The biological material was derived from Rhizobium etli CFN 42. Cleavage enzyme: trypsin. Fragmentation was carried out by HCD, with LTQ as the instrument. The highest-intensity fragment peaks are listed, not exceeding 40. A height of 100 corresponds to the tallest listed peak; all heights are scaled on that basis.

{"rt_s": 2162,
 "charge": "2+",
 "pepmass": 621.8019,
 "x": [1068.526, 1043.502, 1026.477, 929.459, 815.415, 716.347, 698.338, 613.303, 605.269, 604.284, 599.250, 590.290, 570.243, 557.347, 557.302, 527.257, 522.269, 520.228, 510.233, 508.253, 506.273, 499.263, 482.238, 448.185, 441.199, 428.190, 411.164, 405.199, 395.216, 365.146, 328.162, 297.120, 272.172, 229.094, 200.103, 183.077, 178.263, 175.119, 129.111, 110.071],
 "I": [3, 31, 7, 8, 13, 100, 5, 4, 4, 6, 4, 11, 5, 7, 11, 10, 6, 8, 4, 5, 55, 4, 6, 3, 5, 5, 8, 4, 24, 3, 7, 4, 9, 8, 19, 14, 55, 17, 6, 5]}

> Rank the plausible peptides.
AQNNVPVDEEK (high)

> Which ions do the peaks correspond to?
405.199 is y3+; 520.228 is y4+; 716.347 is y6+; 815.415 is y7+; 929.459 is y8+; 1043.502 is y9+; 200.103 is b2+; 428.190 is b4+; 527.257 is b5+; 698.338 is y6-H2O+; 1026.477 is y9-NH3+; 183.077 is b2-NH3+; 297.120 is b3-NH3+; 411.164 is b4-NH3+; 510.233 is b5-NH3+; 499.263 is a5+; 229.094 is NN internal; 328.162 is NNV internal; 441.199 is PVDE internal; 570.243 is PVDEE internal

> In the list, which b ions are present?
b2, b4 and b5.

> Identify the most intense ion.
m/z 716.347 = y6+; the last 6 residues (PVDEEK), charge 1+.